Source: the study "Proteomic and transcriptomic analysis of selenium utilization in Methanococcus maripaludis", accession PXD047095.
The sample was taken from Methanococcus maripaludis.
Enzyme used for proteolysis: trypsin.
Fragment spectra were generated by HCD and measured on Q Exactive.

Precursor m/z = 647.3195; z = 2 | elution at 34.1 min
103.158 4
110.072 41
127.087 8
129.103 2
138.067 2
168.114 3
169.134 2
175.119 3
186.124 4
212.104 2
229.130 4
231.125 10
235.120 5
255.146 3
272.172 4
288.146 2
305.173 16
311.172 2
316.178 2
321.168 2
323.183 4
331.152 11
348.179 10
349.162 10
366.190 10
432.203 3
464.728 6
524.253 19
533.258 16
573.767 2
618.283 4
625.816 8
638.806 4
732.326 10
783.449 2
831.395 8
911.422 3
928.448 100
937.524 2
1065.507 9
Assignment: GK[+43.0058]HPVNWC[+57.0215]PR - 0.70 / [+43.0058]-GKHPVNWC[+57.0215]PR - 0.15
The doubt is over which residue is modified.
Protein: Valine--tRNA ligase (valS, Q6LZP0)
Location: 166-175
Organism: Methanococcus maripaludis
Measured neutral mass: 1292.624 Da
Matched peaks, assuming the first:
* 175.12 = y1
* 272.17 = y2
* 432.20 = y3
* 618.28 = y4
* 732.33 = y5
* 831.40 = y6
* 928.45 = y7
* 464.73 = y7(2+)
* 1065.51 = y8
* 533.26 = y8(2+)
* 229.13 = b2
* 366.19 = b3
* 255.15 = y2-NH3
* 911.42 = y7-NH3
* 212.10 = b2-NH3
* 348.18 = b3-H2O
* 349.16 = b3-NH3
* 638.81 = precursor-NH3(2+)
* 235.12 = int HP
* 311.17 = int PVN
* 110.07 = Imm-H